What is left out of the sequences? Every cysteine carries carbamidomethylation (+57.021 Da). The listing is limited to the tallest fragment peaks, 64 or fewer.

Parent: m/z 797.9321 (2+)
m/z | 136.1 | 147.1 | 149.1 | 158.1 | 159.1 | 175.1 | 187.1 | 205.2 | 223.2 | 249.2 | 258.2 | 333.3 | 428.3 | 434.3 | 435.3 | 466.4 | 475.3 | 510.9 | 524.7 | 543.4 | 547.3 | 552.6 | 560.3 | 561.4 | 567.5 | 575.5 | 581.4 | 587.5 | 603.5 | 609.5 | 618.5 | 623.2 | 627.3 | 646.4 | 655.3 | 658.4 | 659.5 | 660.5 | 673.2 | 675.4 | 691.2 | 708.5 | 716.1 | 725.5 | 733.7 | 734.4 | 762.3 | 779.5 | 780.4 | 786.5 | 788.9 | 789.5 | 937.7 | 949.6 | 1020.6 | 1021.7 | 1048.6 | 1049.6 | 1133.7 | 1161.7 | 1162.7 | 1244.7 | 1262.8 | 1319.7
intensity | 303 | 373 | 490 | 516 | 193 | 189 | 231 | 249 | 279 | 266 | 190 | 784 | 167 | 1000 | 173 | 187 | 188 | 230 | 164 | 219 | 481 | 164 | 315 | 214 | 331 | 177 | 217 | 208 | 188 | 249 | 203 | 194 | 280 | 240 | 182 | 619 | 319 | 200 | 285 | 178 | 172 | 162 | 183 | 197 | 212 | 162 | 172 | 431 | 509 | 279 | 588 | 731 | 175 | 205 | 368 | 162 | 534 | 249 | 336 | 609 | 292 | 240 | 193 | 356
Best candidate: ASLRDDKYVLTGEK
How sure: 99%
Share of listed intensity explained: 48%
Bond coverage: 10 of 13
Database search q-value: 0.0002
Protein: Acyl-CoA dehydrogenase, mitochondrial, putative (Tb08.29O9.60, Q580I1)
Measured neutral mass: 1593.850 Da
Residues the ladder does not order: A1-R4
Assigned peaks: 434.3 = y(4); 333.3 = y(3); 658.4 = b(6); 1161.7 = b(10); 788.9 = parent-H2O^2+; 1048.6 = b(9); 547.3 = y(5); 147.1 = y(1); 1319.7 = b(12); 659.5 = b(6) isotope; 136.1 = imm(Y); 1162.7 = b(10) isotope; 786.5 = b(7); 1049.6 = b(9) isotope; 1244.7 = b(11)-H2O; 646.4 = y(6); 543.4 = b(5); 581.4 = b(10)^2+; 949.6 = b(8); 1262.8 = b(11); 258.2 = y(2)-H2O; 475.3 = b(8)^2+; 575.5 = y(10)-H2O^2+; 937.7 = y(8); 435.3 = y(4) isotope; 428.3 = b(4)

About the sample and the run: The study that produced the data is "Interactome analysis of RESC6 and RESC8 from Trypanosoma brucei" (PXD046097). Sample from Trypanosoma brucei. The sample: strain: procyclic form 29-13; material: mitochondrial extract; extract: streptavidin pulldown of biotinylated proteins; genotype: RESC8-TurboID, RESC14 RNAi. For digestion, trypsin was used. The mass spectrometer used was Orbitrap Fusion Lumos, with HCD as the fragmentation method. Low-resolution MS/MS; allow 0.5 m/z on fragment masses.